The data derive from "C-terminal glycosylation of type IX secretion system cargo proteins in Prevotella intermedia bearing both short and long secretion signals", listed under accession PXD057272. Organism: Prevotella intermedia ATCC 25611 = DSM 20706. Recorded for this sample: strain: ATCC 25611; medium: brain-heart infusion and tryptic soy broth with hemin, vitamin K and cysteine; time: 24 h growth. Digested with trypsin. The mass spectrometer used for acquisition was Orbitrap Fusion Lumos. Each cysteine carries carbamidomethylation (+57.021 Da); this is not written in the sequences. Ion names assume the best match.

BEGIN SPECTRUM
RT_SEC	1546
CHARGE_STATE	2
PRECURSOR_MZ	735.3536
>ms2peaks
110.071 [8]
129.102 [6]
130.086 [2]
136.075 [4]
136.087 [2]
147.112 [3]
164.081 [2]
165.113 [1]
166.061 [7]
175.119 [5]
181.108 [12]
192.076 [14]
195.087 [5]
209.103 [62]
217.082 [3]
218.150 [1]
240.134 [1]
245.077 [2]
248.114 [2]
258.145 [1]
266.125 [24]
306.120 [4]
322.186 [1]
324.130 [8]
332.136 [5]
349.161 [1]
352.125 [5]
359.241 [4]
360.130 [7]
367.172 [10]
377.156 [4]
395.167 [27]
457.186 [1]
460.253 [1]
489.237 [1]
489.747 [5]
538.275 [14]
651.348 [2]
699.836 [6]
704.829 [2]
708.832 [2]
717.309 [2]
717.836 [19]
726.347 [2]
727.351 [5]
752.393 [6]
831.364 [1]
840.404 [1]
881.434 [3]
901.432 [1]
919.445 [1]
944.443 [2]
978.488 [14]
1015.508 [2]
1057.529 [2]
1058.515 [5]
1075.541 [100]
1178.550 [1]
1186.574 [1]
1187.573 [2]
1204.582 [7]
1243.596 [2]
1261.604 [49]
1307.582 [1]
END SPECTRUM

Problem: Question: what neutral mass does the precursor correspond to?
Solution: Neutral mass = 2 × (m/z − 1.00728) = 1468.693 Da.

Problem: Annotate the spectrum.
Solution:
* 175.119 = y1+
* 359.241 = y3+
* 651.348 = y5+
* 752.393 = y6+
* 881.434 = y7+
* 978.488 = y8+
* 489.747 = y8++
* 1075.541 = y9+
* 538.275 = y9++
* 1204.582 = y10+
* 1261.604 = y11+
* 699.836 = y12++
* 209.103 = b2+
* 266.125 = b3+
* 395.167 = b4+
* 1057.529 = y9-H2O+
* 1058.515 = y9-NH3+
* 1186.574 = y10-H2O+
* 1243.596 = y11-H2O+
* 248.114 = b3-H2O+
* 377.156 = b4-H2O+
* 181.108 = a2+
* 367.172 = a4+
* 726.347 = parent-H2O++
* 195.087 = internal-HG
* 306.120 = internal-HGE-H2O
* 324.130 = internal-HGE
* 717.309 = internal-PPETYE
* 110.071 = Imm-H
* 136.075 = Imm-Y

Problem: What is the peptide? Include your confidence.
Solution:
  AHGEPPETYELAR | 0.99

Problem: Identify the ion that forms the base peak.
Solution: m/z 1075.541 = y9+; the last 9 residues (PPETYELAR), charge 1+.

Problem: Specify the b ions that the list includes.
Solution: b2, b3 and b4.